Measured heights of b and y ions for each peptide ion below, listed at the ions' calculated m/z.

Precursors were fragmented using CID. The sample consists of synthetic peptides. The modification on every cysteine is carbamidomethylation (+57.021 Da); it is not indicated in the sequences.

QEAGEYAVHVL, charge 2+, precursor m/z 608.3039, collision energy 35
231.170/6 <y2>
258.108/34 <b2>
329.146/7 <b3>
351.203/2 <y6 2+>
368.229/68 <y3>
386.167/1 <b4>
444.235/1 <y8 2+>
467.298/39 <y4>
479.753/23 <y9 2+>
493.222/17 <b9 2+>
515.210/6 <b5>
538.335/83 <y5>
542.757/68 <b10 2+>
544.275/6 <y10 2+>
678.273/4 <b6>
701.398/100 <y6>
749.310/3 <b7>
830.441/18 <y7>
848.378/8 <b8>
887.462/24 <y8>
958.499/32 <y9>
985.437/4 <b9>
1084.506/1 <b10>
1087.542/1 <y10>

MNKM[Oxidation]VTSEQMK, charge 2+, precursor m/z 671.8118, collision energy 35
246.091/6 <b2>
278.153/6 <y2>
361.172/1 <b6 2+>
374.186/13 <b3>
406.212/12 <y3>
411.705/2 <y7 2+>
469.210/1 <b8 2+>
485.223/2 <y8 2+>
521.221/13 <b4>
535.254/8 <y4>
549.270/71 <y9 2+>
598.759/9 <b10 2+>
606.292/42 <y10 2+>
620.289/28 <b5>
622.286/44 <y5>
721.337/9 <b6>
723.334/66 <y6>
808.369/6 <b7>
822.403/41 <y7>
937.412/11 <b8>
969.438/100 <y8>
1065.470/6 <b9>
1097.533/19 <y9>
1196.511/16 <b10>
1211.576/3 <y10>

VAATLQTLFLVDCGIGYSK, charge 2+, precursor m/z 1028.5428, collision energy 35
343.198/1 <b4>
397.208/7 <y3>
454.230/21 <y4>
456.282/3 <b5>
556.276/1 <y10 2+>
567.314/5 <y5>
584.340/4 <b6>
624.335/10 <y6>
629.810/1 <y11 2+>
685.388/4 <b7>
686.352/1 <y12 2+>
736.876/2 <y13 2+>
784.366/32 <y7>
798.472/12 <b8>
857.448/1 <y15 2+>
899.393/100 <y8>
907.971/2 <y16 2+>
943.490/4 <y17 2+>
945.540/14 <b9>
979.009/3 <y18 2+>
998.461/66 <y9>
1058.625/23 <b10>
1111.545/54 <y10>
1157.693/32 <b11>
1258.614/81 <y11>
1272.720/16 <b12>
1371.698/21 <y12>
1432.750/8 <b13>
1472.745/25 <y13>
1489.772/6 <b14>
1600.804/15 <y14>
1602.856/26 <b15>
1659.877/18 <b16>
1713.888/3 <y15>
1814.936/2 <y16>
1822.941/17 <b17>
1909.973/6 <b18>

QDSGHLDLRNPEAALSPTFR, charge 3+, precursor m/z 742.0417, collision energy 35
212.121/1 <y3 2+>
244.093/1 <b2>
260.648/1 <y4 2+>
304.164/1 <y5 2+>
322.187/1 <y2>
331.125/1 <b3>
360.706/1 <y6 2+>
377.162/1 <b7 2+>
388.146/1 <b4>
396.224/1 <y7 2+>
423.235/1 <y3>
520.288/10 <y4>
525.205/1 <b5>
544.790/7 <y10 2+>
568.776/1 <b10 2+>
607.320/19 <y5>
617.302/1 <b11 2+>
638.289/2 <b6>
679.862/8 <y12 2+>
681.823/5 <b12 2+>
717.342/4 <b13 2+>
720.404/13 <y6>
736.404/100 <y13 2+>
752.861/2 <b14 2+>
753.316/6 <b7>
791.441/12 <y7>
793.918/24 <y14 2+>
809.403/5 <b15 2+>
850.460/19 <y15 2+>
852.919/3 <b16 2+>
862.478/16 <y8>
866.400/2 <b8>
991.521/14 <y9>
1022.501/1 <b9>
1048.530/1 <y19 2+>
1088.573/7 <y10>
1136.544/1 <b10>
1202.616/3 <y11>
1471.802/1 <y13>

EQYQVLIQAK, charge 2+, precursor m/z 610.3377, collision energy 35
218.150/7 <y2>
258.108/4 <b2>
286.692/1 <y5 2+>
346.208/47 <y3>
400.255/1 <y7 2+>
421.172/2 <b3>
459.293/60 <y4>
481.787/18 <y8 2+>
545.816/1 <y9 2+>
549.230/1 <b4>
572.377/100 <y5>
648.299/5 <b5>
671.445/39 <y6>
761.383/6 <b6>
799.504/19 <y7>
874.467/8 <b7>
962.567/22 <y8>
1002.525/3 <b8>
1073.563/3 <b9>
1090.625/1 <y9>

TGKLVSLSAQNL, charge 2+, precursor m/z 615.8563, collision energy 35
246.145/10 <y2>
287.171/8 <b3>
350.224/1 <b7 2+>
374.203/9 <y3>
400.255/9 <b4>
429.258/1 <b9 2+>
445.241/9 <y4>
493.287/4 <b10 2+>
499.324/100 <b5>
532.273/52 <y5>
536.822/6 <y10 2+>
550.309/23 <b11 2+>
565.332/2 <y11 2+>
586.356/15 <b6>
645.357/10 <y6>
699.440/78 <b7>
732.389/78 <y7>
786.472/17 <b8>
831.457/7 <y8>
857.509/11 <b9>
944.541/4 <y9>
985.568/23 <b10>
1072.636/1 <y10>
1099.611/1 <b11>

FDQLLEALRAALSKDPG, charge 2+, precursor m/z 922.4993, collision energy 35
263.103/1 <b2>
288.119/1 <y3>
391.161/1 <b3>
416.214/1 <y4>
503.246/2 <y5>
504.245/1 <b4>
514.298/1 <y10 2+>
543.801/1 <b9 2+>
614.338/1 <y12 2+>
616.330/1 <y6>
617.329/1 <b5>
671.380/1 <b12 2+>
687.367/1 <y7>
714.896/1 <b13 2+>
727.422/1 <y14 2+>
746.372/1 <b6>
758.404/1 <y8>
778.943/1 <b14 2+>
791.452/4 <y15 2+>
817.409/1 <b7>
836.457/100 <b15 2+>
848.965/1 <y16 2+>
884.983/2 <b16 2+>
930.493/1 <b8>
1027.589/1 <y10>
1086.594/2 <b9>
1098.627/2 <y11>
1157.631/1 <b10>
1227.669/1 <y12>
1228.668/5 <b11>
1340.753/1 <y13>
1341.753/7 <b12>
1428.785/3 <b13>
1453.837/1 <y14>
1556.880/2 <b14>
1581.896/1 <y15>
1671.906/1 <b15>

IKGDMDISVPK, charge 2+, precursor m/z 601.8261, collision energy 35
242.186/11 <b2>
244.166/17 <y2>
272.179/1 <y5 2+>
273.141/1 <b5 2+>
299.208/1 <b3>
329.692/1 <y6 2+>
343.234/2 <y3>
387.197/1 <b7 2+>
395.212/1 <y7 2+>
414.235/4 <b4>
430.266/5 <y4>
480.247/1 <b9 2+>
543.350/12 <y5>
545.275/47 <b5>
545.284/47 <y10 2+>
658.377/3 <y6>
660.302/11 <b6>
773.386/6 <b7>
789.417/10 <y7>
860.418/2 <b8>
904.444/4 <y8>
959.487/38 <b9>
961.466/100 <y9>
1056.539/1 <b10>
1089.561/1 <y10>